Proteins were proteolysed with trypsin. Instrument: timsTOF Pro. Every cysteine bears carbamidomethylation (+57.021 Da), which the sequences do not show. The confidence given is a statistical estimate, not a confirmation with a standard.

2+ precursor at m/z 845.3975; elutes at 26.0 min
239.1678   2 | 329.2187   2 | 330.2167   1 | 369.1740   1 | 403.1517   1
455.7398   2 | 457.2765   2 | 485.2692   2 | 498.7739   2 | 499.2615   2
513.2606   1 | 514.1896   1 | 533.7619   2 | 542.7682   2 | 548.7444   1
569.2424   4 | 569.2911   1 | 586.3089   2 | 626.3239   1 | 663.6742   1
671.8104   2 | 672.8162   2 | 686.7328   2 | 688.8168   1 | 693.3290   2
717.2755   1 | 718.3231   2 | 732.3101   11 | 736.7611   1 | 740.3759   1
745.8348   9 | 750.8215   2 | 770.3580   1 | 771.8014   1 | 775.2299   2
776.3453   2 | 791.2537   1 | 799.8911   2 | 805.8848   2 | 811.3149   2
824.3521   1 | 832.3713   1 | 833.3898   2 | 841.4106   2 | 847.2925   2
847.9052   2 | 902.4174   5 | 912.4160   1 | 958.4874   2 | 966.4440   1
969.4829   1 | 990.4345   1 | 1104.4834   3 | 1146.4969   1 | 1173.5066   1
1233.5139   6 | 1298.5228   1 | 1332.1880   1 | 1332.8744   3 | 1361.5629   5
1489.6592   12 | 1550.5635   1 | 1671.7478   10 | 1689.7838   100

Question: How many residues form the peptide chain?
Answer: Number of residues: 14.

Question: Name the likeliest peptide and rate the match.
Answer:
1. SLKQEDSAVYYCAR (prob. 99%)

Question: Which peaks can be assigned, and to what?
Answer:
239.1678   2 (?) | 329.2187   2 (b3) | 330.2167   1 (?) | 369.1740   1 (?) | 403.1517   1 (?)
455.7398   2 (?) | 457.2765   2 (b4) | 485.2692   2 (?) | 498.7739   2 (?) | 499.2615   2 (?)
513.2606   1 (?) | 514.1896   1 (?) | 533.7619   2 (?) | 542.7682   2 (?) | 548.7444   1 (?)
569.2424   4 (y4) | 569.2911   1 (b5-NH3) | 586.3089   2 (b5) | 626.3239   1 (?) | 663.6742   1 (?)
671.8104   2 (?) | 672.8162   2 (?) | 686.7328   2 (?) | 688.8168   1 (?) | 693.3290   2 (?)
717.2755   1 (?) | 718.3231   2 (?) | 732.3101   11 (y5) | 736.7611   1 (?) | 740.3759   1 (?)
745.8348   9 (?) | 750.8215   2 (?) | 770.3580   1 (b7-H2O) | 771.8014   1 (?) | 775.2299   2 (?)
776.3453   2 (?) | 791.2537   1 (?) | 799.8911   2 (?) | 805.8848   2 (?) | 811.3149   2 (?)
824.3521   1 (?) | 832.3713   1 (?) | 833.3898   2 (?) | 841.4106   2 (b8-H2O) | 847.2925   2 (?)
847.9052   2 (?) | 902.4174   5 (y7) | 912.4160   1 (?) | 958.4874   2 (b9) | 966.4440   1 (?)
969.4829   1 (?) | 990.4345   1 (?) | 1104.4834   3 (y9) | 1146.4969   1 (?) | 1173.5066   1 (?)
1233.5139   6 (y10) | 1298.5228   1 (?) | 1332.1880   1 (?) | 1332.8744   3 (?) | 1361.5629   5 (y11)
1489.6592   12 (y12) | 1550.5635   1 (?) | 1671.7478   10 (?) | 1689.7838   100 (precursor)

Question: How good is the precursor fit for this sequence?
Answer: Against the calculated m/z of 845.3987, the error is -1.4 ppm.